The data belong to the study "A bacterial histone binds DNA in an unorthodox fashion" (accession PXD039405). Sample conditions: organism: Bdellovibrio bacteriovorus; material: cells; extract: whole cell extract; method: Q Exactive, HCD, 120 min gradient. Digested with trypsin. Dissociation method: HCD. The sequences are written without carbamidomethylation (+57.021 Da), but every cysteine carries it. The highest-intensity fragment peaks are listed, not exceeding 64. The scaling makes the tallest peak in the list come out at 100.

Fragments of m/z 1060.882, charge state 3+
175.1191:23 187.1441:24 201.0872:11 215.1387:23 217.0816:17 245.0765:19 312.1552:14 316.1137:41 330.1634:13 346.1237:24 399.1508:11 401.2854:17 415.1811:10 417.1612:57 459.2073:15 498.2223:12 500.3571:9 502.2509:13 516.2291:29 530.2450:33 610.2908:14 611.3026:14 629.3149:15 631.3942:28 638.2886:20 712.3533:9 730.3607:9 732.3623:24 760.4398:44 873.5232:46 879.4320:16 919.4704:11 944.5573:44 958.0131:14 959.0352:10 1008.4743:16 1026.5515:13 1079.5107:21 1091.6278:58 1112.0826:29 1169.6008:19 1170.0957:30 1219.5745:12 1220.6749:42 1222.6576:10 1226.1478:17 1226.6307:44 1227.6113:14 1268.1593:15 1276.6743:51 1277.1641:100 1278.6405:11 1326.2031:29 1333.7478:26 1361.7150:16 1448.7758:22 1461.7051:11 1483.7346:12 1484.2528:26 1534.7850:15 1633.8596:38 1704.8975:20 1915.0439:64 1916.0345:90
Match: ITDEAVTLDGNHPLAGQDLEFAIEMVLIR
Posterior probability: 0.99
Modifications: none
Monoisotopic mass: 3179.6173 Da
Bond coverage: 23 of 28
Source protein: Peptidyl-prolyl cis-trans isomerase (B9G79_16630, A0A1Z3NCB3)
Residues: 108-136
Protein's organism: Bdellovibrio bacteriovorus
Measured neutral mass: 3179.624 Da
Residues the ladder does not order: I1-T2, G10-N11, P13-L14, G16-Q17
Identified fragments:
175.1191  y1
187.1441  a2
201.0872  internal EA
215.1387  b2
217.0816  internal TD
245.0765  internal DE
312.1552  b3-H2O
316.1137  internal DEA
330.1634  b3
346.1237  internal TDE
401.2854  y3
415.1811  internal DEAV
417.1612  internal TDEA
459.2073  b4
500.3571  y4
502.2509  a5
530.2450  b5
611.3026  b6-H2O
629.3149  b6
631.3942  y5
712.3533  b7-H2O
730.3607  b7
760.4398  y6
873.5232  y7
944.5573  y8
958.0131  y17++
1026.5515  y18++
1091.6278  y9
1112.0826  y20++
1169.6008  y21++
1170.0957  y21++ isotope
1220.6749  y10
1226.1478  y22++
1268.1593  y23-NH3++
1276.6743  y23++
1326.2031  y24++
1333.7478  y11
1361.7150  y25++
1448.7758  y12
1483.7346  y27++
1633.8596  y14
1704.8975  y15
1915.0439  y17
1916.0345  y17 isotope